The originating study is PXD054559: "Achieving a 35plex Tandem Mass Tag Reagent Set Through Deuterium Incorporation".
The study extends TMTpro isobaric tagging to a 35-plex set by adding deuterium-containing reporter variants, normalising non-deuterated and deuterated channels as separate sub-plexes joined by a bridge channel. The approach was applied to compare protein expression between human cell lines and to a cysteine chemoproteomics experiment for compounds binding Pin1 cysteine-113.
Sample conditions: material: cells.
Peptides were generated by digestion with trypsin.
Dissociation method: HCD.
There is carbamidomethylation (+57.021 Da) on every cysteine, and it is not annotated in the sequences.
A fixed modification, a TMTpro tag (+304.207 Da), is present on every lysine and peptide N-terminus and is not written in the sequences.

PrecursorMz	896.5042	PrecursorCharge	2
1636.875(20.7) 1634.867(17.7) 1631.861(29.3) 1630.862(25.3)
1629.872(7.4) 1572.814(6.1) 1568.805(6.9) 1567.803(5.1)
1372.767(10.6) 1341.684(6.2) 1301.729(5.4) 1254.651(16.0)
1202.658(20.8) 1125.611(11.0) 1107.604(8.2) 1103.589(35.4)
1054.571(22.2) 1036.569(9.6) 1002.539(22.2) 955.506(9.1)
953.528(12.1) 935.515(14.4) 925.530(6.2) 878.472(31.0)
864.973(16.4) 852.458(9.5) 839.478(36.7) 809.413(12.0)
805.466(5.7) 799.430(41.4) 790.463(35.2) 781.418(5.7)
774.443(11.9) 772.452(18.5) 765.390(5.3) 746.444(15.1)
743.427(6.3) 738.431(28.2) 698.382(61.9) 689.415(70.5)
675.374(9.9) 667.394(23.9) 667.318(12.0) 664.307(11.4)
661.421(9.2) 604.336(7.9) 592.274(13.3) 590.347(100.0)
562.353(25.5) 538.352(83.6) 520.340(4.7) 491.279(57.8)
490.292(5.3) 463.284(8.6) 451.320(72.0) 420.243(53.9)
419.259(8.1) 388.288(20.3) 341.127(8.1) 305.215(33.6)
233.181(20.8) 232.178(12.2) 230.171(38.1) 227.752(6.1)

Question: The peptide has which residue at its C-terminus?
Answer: K = lysine.

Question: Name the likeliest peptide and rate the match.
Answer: DAVVTYTAESK 99%

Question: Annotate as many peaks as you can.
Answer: 451.320 -> y1 +K; 538.352 -> y2 +S; 667.394 -> y3 +E; 738.431 -> y4 +A; 839.478 -> y5 +T; 1002.539 -> y6 +Y; 1103.589 -> y7 +T; 1202.658 -> y8 +V; 1301.729 -> y9 +V; 1372.767 -> y10 +A; 420.243 -> b1 +D; 491.279 -> b2 +A; 590.347 -> b3 +V; 689.415 -> b4 +V; 790.463 -> b5 +T; 953.528 -> b6 +Y; 1054.571 -> b7 +T; 1125.611 -> b8 +A; 1254.651 -> b9 +E; 1341.684 -> b10 +S; 520.340 -> y2-18; 772.452 -> b5-18; 935.515 -> b6-18; 1036.569 -> b7-18; 1107.604 -> b8-18; 463.284 -> a2; 562.353 -> a3; 661.421 -> a4; 925.530 -> a6; 305.215 -> intact tag

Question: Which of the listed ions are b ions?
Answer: b1, b2, b3, b4, b5, b6, b7, b8, b9 and b10.

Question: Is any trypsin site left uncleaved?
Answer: Missed cleavages: none.

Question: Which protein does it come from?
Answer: Solute carrier family 12 member 2 (SLC12A2, P55011), residues 270 to 280.

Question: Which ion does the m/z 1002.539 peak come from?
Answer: m/z 1002.539 is due to y6, that is, the last 6 residues (YTAESK), charge 1+.